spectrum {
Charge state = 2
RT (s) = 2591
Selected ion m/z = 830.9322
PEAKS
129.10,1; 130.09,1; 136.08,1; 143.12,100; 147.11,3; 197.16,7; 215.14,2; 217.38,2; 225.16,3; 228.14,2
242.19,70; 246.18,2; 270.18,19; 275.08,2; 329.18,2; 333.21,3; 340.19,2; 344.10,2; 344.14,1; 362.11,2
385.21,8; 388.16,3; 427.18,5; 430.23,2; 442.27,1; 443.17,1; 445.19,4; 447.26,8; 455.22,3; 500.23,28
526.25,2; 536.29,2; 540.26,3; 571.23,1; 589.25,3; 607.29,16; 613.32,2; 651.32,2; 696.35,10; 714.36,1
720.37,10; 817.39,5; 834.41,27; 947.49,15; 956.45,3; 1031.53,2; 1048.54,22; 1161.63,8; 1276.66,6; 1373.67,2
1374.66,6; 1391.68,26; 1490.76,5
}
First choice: (cam)-IVDDLTINLC(cam)NSVK, leaning, 65% or anything else, doubtful, 35%
Observed mass: 1659.850 Da
Marked peaks: y1 +K (147.11), y2 +V (246.18), y3 +S (333.21), y4 +N (447.26), y5 +C(cam) (607.29), y6 +L (720.37), y7 +N (834.41), y8 +I (947.49), y9 +T (1048.54), y10 +L (1161.63), y11 +D (1276.66), y12 +D (1391.68), y13 +V (1490.76), b2 +(cam)-IV (270.18), b3 +D (385.21), b4 +D (500.23), b5 +L (613.32), b6 +T (714.36), y1-H2O (129.10), y1-NH3 (130.09), y4-NH3 (430.23), y7-NH3 (817.39), y12-H2O (1373.67), y12-NH3 (1374.66), a1 (143.12), a2 (242.19), LT internal (215.14), IN internal (228.14), C(cam)N internal (275.08), TIN internal (329.18), C(cam)NS-H2O internal (344.10), DDL internal (344.14), C(cam)NS internal (362.11), NLC(cam) internal (388.16), LTIN internal (442.27), DDLT internal (445.19)

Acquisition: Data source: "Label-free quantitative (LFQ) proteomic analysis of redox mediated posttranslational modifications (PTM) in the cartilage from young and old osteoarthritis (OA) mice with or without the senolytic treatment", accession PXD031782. The biological material was derived from Mus musculus. The proteins were cleaved with trypsin. Recorded on Q Exactive HF.